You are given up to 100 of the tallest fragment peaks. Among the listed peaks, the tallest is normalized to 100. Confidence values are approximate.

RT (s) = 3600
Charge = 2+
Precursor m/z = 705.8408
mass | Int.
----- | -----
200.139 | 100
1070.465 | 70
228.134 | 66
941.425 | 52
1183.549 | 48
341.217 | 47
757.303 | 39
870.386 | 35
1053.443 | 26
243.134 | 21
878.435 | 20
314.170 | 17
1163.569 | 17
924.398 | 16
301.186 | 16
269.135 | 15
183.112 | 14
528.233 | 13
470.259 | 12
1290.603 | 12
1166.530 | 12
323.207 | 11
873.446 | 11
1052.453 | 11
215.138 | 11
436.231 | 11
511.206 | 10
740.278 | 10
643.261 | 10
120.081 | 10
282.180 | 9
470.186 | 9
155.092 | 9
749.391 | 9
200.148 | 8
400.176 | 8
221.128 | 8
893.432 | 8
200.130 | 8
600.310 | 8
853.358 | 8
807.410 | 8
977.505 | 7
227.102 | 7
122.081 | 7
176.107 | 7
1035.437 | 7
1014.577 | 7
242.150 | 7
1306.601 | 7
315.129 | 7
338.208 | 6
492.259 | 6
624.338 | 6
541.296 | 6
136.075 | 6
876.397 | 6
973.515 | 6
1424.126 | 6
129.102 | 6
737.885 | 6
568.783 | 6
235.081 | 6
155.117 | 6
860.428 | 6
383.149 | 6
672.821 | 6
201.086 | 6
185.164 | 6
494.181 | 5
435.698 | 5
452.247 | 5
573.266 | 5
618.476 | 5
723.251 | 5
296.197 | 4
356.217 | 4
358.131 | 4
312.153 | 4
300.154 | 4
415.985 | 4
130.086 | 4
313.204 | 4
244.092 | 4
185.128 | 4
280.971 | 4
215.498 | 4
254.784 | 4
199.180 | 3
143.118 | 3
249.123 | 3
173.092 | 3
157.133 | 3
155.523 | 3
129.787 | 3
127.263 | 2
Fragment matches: 436.231 = y3; 1183.549 = y9; 228.134 = b2; 860.428 = b7; 1166.530 = y9-NH3; 200.139 = a2; 120.081 = imm F
Assignment: VQEQFVEDFNR
Probability correct: 0.40
Other contenders: none of these (0.60)
Observed mass: 1409.667 Da

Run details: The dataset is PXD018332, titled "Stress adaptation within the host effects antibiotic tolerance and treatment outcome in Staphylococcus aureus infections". The sample derives from Staphylococcus aureus. Sample conditions: extract: insoluble protein fraction, trypsin digest. Protease used: trypsin. The instrument used was Q Exactive.